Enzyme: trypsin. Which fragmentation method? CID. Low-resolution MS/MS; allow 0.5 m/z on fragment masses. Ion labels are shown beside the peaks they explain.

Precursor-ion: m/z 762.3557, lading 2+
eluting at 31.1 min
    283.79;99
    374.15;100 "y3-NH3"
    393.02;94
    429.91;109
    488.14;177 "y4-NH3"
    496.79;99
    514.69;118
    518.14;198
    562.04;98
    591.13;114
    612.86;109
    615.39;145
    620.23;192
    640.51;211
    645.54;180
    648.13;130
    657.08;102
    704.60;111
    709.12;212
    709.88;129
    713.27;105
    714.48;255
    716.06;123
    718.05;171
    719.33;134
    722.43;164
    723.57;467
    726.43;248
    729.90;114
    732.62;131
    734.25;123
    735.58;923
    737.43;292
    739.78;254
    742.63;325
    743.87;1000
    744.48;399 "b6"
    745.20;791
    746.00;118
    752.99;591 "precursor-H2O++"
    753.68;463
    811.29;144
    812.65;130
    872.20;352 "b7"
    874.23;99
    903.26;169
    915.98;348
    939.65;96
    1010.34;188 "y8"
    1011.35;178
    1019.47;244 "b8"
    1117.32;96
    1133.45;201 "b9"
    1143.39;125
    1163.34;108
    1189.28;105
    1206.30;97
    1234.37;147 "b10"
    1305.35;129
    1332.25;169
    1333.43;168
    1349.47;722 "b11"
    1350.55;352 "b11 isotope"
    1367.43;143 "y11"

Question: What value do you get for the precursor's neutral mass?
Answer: With 1.00728 as the proton mass, (m/z − 1.00728) × 2 = 1522.697 Da.

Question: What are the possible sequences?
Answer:
1) RNNEMVQFNTDR (prob. 99%)